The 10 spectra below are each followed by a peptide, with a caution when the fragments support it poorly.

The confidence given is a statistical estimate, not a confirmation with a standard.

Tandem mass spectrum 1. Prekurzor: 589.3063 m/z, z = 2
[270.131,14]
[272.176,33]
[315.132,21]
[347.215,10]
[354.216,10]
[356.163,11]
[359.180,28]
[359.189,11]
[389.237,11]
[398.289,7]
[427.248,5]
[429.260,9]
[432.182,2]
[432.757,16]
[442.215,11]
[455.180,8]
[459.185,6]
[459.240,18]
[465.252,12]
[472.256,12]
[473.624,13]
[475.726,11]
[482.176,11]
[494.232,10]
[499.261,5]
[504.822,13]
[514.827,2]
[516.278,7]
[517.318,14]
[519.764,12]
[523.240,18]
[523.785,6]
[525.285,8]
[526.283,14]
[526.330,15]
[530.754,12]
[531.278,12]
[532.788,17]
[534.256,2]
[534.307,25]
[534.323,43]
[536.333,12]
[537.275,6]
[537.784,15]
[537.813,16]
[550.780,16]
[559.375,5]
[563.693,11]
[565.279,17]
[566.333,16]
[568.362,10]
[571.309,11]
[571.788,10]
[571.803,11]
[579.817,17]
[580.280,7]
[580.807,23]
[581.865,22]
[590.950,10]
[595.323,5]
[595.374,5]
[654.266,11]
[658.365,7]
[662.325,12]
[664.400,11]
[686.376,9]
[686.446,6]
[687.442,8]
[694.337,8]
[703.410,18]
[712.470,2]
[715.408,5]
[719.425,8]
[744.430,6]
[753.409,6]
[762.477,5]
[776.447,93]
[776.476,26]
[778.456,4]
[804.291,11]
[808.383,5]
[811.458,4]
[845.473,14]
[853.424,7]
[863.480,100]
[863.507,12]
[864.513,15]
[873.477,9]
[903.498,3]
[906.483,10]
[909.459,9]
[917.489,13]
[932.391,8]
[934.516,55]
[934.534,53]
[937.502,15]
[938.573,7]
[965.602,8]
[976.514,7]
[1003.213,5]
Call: NEASGGKYVPR (confidence 0.99)
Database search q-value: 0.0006; Observed mass: 1176.598 Da; Cleavage: one end was not made by the enzyme
Ion assignments: 863.480: y8; 776.447: y7; 934.516: y9; 272.176: y2; 534.307: y4; 315.132: b3; 845.473: y8-H2O; 917.489: y9-NH3; 354.216: y3-NH3; 719.425: y6; 459.185: b5

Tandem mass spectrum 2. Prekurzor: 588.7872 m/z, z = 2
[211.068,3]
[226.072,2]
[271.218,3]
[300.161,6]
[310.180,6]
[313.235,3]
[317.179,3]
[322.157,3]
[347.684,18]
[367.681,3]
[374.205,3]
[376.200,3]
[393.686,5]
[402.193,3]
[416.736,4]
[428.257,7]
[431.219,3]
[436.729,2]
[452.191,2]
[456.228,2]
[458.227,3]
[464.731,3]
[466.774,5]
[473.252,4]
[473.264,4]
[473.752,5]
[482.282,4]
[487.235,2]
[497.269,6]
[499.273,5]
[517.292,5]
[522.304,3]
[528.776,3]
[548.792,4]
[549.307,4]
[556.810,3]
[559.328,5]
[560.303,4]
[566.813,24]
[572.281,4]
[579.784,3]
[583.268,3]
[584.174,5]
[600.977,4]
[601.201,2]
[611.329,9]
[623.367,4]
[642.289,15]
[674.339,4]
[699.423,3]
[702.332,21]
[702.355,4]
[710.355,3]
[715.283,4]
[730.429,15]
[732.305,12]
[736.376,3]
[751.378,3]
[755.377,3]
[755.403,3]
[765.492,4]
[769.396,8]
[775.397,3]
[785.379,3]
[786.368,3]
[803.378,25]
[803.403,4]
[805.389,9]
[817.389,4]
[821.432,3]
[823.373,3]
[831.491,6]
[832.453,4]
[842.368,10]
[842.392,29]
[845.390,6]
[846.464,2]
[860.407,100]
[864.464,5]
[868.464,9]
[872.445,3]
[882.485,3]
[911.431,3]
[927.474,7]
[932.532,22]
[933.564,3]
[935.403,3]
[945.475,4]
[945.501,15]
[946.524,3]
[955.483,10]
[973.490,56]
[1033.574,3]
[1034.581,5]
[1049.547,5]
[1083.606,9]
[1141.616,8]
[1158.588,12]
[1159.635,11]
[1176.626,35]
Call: KLADNC(+57.02)TGLQG (confidence 0.98)
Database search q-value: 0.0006; Observed mass: 1175.560 Da; Cleavage: one end was not made by the enzyme
Ion assignments: 860.407: b8; 973.490: b9; 842.392: b8-H2O; 803.378: b7; 702.332: b6; 732.305: y7-NH3; 955.483: b9-H2O; 428.257: b4; 300.161: y3-NH3; 393.686: b7-NH3^2; 674.339: a6; 785.379: b7-H2O; 374.205: y4; 935.403: y9; 402.193: b7^2; 317.179: y3; 579.784: precursor-H2O^2; 458.227: y5-NH3; 786.368: b7-NH3; 487.235: b9^2

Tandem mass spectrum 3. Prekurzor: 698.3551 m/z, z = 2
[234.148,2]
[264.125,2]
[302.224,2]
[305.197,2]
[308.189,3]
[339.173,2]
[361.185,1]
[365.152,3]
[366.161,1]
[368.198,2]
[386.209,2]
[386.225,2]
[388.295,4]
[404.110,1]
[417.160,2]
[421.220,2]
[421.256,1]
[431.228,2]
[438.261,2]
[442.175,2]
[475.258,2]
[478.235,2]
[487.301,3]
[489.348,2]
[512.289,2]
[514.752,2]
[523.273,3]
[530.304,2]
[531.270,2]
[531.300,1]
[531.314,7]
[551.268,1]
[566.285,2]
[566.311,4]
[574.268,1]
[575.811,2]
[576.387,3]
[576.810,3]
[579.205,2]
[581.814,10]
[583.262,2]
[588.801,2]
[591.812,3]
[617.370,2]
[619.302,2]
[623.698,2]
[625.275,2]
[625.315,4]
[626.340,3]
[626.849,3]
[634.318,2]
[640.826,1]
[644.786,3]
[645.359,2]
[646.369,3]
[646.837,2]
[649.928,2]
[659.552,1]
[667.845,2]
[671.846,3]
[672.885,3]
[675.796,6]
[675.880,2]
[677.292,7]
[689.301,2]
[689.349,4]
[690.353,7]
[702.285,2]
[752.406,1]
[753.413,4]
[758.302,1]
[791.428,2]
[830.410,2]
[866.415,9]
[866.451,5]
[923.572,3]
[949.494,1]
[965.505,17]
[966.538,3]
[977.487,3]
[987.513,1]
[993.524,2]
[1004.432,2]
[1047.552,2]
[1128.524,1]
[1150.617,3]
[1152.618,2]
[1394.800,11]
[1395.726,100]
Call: (+57.02)-STGKVNWFNASK (confidence 0.30) / STGK(+57.02)VNWFNASK (confidence 0.05) / something unlisted (confidence 0.65)
The peaks do not settle the modification site.
Observed mass: 1394.696 Da
Ion assignments (best match): 965.505: y8; 866.415: y7; 689.349: precursor-H2O^2; 625.315: b11^2; 977.487: b8; 1150.617: y10; 626.340: y11^2; 431.228: b4; 512.289: b5-H2O; 530.304: b5; 234.148: y2; 830.410: b7; 566.285: y5; 575.811: y10^2; 949.494: a8

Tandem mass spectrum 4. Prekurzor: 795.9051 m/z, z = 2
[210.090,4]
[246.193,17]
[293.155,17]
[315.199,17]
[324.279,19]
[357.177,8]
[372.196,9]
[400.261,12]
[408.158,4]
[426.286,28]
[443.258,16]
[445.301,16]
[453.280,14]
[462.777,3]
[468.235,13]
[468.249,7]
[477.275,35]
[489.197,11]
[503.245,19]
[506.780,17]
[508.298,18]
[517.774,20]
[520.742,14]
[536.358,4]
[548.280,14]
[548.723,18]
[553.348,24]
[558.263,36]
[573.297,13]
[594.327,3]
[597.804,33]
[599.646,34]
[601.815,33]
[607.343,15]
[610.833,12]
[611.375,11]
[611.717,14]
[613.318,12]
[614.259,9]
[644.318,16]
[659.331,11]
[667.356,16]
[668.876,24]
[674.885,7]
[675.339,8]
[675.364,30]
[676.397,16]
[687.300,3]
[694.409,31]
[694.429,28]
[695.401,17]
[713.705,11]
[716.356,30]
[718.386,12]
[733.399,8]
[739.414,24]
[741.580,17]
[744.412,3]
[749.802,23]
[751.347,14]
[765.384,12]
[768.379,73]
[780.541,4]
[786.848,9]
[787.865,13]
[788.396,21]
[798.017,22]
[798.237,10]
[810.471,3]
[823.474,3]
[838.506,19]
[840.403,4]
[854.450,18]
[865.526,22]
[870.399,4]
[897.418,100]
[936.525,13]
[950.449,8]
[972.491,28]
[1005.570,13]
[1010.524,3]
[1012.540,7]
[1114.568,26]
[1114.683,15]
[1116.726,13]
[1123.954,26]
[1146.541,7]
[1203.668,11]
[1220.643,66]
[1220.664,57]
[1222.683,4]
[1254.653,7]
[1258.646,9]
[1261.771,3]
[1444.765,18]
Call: unassigned
Observed mass: 1589.796 Da

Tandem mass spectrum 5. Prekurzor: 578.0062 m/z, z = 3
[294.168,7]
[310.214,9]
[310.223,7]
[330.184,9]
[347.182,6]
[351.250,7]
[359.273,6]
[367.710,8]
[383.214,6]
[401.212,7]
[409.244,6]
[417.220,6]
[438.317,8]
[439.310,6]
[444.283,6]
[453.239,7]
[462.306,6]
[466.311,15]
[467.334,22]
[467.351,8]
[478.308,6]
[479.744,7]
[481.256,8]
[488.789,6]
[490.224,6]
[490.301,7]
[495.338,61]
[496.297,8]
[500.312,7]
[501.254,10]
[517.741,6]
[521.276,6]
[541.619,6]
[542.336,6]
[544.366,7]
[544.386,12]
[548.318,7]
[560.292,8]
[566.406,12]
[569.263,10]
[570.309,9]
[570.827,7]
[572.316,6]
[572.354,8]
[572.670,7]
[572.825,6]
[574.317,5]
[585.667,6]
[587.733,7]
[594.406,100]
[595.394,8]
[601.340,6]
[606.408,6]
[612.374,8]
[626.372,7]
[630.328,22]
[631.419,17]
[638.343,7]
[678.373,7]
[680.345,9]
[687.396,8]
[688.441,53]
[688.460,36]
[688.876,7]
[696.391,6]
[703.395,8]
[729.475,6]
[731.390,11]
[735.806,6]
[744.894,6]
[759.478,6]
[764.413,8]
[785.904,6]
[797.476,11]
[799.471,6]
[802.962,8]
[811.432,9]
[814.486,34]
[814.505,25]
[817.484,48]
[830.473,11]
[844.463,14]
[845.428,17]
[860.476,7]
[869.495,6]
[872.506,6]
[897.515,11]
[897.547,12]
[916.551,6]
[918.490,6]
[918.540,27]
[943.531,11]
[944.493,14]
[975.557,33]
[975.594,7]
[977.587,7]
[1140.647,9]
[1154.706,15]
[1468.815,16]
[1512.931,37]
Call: KGPLVVYGTEGSK(+57.02)IVK (confidence 0.70) / something unlisted (confidence 0.30)
Observed mass: 1730.997 Da
Ion assignments: 594.406: b6; 495.338: b5; 688.441: y6; 817.484: y7; 814.486: b8; 975.557: y9; 918.540: y8; 631.419: y5; 1468.815: b14-H2O; 544.386: y4; 566.406: a6; 897.515: b9-H2O; 797.476: b8-NH3; 310.214: int PLV; 678.373: b13-H2O^2; 359.273: y3; 478.308: b5-NH3; 799.471: y7-H2O; 409.244: y7^2

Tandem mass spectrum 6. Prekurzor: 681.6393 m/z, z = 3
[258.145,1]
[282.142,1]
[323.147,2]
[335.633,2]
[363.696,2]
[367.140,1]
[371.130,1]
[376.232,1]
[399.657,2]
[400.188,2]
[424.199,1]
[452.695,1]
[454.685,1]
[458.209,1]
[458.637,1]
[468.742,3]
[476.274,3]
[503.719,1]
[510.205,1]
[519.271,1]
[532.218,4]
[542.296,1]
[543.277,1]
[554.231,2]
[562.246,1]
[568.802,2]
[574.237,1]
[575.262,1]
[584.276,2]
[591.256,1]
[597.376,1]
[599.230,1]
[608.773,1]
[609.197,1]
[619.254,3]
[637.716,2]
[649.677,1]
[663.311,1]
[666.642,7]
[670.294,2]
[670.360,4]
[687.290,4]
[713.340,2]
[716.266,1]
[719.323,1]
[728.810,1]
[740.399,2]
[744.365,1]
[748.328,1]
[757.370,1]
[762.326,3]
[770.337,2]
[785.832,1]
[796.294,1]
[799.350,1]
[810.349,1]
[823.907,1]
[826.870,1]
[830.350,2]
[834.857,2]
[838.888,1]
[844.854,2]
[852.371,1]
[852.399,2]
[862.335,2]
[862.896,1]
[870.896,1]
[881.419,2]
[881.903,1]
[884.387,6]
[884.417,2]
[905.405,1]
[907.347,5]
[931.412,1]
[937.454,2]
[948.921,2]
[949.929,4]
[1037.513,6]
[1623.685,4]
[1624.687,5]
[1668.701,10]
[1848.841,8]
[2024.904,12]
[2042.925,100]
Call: H(+57.02)SSYSC(+57.02)QVTHEGHTVEK (confidence 0.60) / (+57.02)-HSSYSC(+57.02)QVTHEGHTVEK (confidence 0.30)
The peaks do not settle the modification site.
Observed mass: 2041.896 Da
Ion assignments (best match): 2042.925: precursor; 1668.701: b14; 1848.841: y16; 884.387: b15^2; 1037.513: y9; 907.347: b7; 670.360: y6; 532.218: b4; 687.290: b11^2; 619.254: b5; 476.274: y4; 834.857: b14^2; 554.231: b9^2; 948.921: b16^2; 258.145: y2-H2O; 591.256: a5

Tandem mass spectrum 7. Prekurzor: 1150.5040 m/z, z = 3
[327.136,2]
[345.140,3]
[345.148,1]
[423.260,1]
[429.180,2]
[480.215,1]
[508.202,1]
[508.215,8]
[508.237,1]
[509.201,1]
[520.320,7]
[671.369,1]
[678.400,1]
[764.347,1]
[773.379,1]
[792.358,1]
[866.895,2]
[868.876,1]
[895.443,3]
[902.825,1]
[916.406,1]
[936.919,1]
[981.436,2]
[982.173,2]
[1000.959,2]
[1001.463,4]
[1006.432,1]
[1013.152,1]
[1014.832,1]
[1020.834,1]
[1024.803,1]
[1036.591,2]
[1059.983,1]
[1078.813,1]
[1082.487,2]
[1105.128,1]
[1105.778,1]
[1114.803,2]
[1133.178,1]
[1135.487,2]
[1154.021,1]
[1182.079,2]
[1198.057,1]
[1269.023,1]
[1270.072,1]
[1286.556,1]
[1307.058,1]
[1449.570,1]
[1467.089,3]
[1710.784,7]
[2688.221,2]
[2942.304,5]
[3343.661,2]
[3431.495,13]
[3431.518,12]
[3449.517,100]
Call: (+57.02)-GTEYPGTGEYNKVFDDGIYC(+57.02)C(+57.02)AGC(+57.02)GTPLYK (confidence 0.30) / GTE(+57.02)YPGTGEYNKVFDDGIYC(+57.02)C(+57.02)AGC(+57.02)GTPLYK (confidence 0.05) / something unlisted (confidence 0.65)
The peaks do not settle the modification site.
Observed mass: 3448.490 Da
Ion assignments (best match): 3449.517: precursor; 520.320: y4; 2942.304: y26; 1001.463: b18^2 isotope; 895.443: y8; 345.140: b3; 327.136: b3-H2O; 1082.487: b19^2; 1000.959: b18^2; 678.400: y6; 1078.813: y28^3; 1307.058: y22-NH3^2; 792.358: b14-NH3^2; 1449.570: y12; 1269.023: b22-H2O^2; 480.215: a4; 508.202: b4; 423.260: y3; 1286.556: y11

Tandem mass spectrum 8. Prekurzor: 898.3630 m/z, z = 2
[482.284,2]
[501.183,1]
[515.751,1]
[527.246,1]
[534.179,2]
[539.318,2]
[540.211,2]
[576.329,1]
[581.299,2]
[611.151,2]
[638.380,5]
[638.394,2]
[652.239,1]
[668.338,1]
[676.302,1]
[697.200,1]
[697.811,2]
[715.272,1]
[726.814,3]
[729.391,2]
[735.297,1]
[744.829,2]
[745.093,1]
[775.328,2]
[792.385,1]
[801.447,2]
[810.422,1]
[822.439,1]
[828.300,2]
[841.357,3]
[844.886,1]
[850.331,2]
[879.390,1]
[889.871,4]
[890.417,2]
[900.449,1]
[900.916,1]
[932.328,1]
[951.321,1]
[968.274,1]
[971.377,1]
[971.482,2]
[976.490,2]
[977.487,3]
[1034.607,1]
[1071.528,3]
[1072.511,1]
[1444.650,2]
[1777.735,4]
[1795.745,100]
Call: GGN(+0.98)DGC(+57.02)YTC(+57.02)GDVGHVAR (confidence 0.40) / GGNDGC(+57.02)YTC(+57.02)GDVGHVAR with an M+1 precursor (confidence 0.10) / something unlisted (confidence 0.50)
A deamidated peptide is hard to tell from a heavier isotope of the unmodified one.
Observed mass: 1794.711 Da
Ion assignments (best match): 638.380: y6; 697.811: y12^2; 482.284: y4; 810.422: y8; 527.246: y10-H2O^2; 968.274: b9-H2O

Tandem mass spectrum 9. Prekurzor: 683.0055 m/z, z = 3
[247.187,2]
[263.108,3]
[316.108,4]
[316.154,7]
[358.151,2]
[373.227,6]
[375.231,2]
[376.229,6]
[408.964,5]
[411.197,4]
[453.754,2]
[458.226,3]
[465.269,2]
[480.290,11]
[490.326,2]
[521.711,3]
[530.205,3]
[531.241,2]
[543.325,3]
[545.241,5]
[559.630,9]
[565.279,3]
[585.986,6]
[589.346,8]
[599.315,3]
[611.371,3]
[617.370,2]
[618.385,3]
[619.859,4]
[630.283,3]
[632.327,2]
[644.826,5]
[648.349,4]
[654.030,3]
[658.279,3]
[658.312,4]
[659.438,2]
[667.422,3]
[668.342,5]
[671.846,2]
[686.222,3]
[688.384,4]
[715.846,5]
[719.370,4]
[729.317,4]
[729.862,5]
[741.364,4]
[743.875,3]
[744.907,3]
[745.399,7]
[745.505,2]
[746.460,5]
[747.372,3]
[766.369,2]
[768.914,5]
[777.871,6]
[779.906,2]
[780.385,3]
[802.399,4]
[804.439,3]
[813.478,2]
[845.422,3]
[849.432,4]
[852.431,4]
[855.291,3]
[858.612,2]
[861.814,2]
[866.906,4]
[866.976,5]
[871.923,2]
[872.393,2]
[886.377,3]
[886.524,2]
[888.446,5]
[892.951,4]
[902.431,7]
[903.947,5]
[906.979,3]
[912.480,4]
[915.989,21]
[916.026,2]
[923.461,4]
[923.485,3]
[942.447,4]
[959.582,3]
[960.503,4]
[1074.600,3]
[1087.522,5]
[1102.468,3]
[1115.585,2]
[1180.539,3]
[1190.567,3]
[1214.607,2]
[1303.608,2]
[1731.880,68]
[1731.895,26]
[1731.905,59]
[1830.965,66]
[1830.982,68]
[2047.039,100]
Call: unknown
Observed mass: 2045.995 Da

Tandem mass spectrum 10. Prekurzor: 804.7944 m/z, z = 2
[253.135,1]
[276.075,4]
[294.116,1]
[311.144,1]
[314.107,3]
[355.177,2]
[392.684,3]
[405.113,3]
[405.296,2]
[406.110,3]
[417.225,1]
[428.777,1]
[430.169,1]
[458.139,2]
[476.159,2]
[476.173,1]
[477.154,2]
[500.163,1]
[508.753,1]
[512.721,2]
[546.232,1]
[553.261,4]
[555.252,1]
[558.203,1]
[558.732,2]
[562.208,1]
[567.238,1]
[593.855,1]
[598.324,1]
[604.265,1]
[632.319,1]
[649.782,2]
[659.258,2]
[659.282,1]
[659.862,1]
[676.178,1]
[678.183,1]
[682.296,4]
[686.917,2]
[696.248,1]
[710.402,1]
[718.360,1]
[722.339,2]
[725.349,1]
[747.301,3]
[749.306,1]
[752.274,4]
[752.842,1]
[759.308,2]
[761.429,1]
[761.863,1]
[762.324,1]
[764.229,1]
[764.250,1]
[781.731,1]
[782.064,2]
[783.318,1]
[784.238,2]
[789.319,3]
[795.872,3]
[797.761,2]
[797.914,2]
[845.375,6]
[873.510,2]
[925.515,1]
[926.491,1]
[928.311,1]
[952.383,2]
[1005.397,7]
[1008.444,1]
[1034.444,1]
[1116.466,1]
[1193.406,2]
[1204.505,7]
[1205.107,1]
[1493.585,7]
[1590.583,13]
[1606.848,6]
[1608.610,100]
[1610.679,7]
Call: DC(+57.02)EAQC(+57.02)YEHYPH (confidence 0.90)
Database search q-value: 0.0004; Observed mass: 1607.574 Da; Cleavage: one end was not made by the enzyme
Ion assignments: 1608.610: precursor; 1493.585: y11; 1005.397: y7; 1204.505: y9; 845.375: y6; 682.296: y5; 553.261: y4; 747.301: y11^2; 405.113: b3; 458.139: b4-H2O; 1193.406: b9; 476.159: b4; 253.135: y2; 567.238: y8^2; 764.229: b6

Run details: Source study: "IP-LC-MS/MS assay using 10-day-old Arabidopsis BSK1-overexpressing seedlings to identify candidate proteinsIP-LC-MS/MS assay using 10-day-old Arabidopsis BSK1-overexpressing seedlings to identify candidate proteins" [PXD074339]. Derived from Arabidopsis thaliana. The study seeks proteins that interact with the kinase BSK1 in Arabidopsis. Enzymatic digestion was performed using trypsin. Spectra from timsTOF Pro, fragmentation method CID.